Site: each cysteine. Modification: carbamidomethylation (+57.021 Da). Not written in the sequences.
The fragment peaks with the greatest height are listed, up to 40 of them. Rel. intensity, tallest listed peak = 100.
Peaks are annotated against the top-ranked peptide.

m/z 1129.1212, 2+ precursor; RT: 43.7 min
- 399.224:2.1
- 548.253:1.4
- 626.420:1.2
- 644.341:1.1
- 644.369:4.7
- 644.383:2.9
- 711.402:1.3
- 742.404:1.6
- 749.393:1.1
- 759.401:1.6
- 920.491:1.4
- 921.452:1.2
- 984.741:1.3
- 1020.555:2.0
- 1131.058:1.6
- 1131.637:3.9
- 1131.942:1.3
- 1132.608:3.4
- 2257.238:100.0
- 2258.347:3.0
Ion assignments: y6 644.383; y7 759.401; b7 711.402; b12 1132.608; b21++ 1020.555; p 2257.238
Leading candidate: IVAQALDHAGGVPAVVDPVMVAK 0.60
Neutral mass: 2256.228 Da

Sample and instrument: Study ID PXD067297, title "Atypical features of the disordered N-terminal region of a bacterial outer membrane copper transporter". Sample source (organism): Caulobacter vibrioides NA1000. Experimental condition: strain: NA1000; medium: PYE. The sample was digested using trypsin. Instrument: timsTOF Pro.